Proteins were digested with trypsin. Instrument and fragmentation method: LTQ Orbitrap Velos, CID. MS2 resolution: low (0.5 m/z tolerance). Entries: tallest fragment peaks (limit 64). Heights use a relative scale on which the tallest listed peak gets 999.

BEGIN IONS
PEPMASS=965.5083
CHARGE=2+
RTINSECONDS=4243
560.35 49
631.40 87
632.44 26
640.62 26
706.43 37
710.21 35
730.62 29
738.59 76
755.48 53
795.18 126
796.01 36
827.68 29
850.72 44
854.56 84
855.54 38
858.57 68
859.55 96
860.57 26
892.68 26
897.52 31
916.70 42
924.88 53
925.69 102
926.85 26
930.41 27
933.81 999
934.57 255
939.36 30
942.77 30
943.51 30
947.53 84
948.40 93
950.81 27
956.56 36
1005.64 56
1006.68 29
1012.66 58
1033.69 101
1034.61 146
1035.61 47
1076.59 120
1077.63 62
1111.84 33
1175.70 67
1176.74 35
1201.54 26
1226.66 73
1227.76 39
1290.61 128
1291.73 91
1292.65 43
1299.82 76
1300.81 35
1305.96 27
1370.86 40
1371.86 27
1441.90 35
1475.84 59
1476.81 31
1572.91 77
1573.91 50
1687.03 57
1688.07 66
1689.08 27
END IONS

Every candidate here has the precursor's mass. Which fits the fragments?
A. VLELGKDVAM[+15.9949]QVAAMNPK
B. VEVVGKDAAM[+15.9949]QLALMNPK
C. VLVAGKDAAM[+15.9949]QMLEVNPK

Answer: A

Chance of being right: 0.99
Fragment assignments:
560.35	y5
631.40	y6
632.44	y6 isotope
640.62	b6
730.62	y7
755.48	b7
795.18	y15^2
854.56	b8
855.54	b8 isotope
858.57	y8
859.55	y16^2
925.69	b9
926.85	b9 isotope
956.56	precursor-H2O^2
1005.64	y9
1006.68	y9 isotope
1076.59	y10
1077.63	y10 isotope
1175.70	y11
1176.74	y11 isotope
1290.61	y12
1291.73	y12 isotope
1299.82	b12
1300.81	b12 isotope
1370.86	b13
1371.86	b13 isotope
1441.90	b14
1475.84	y14
1476.81	y14 isotope
1572.91	b15
1573.91	b15 isotope
1687.03	b16
1688.07	b16 isotope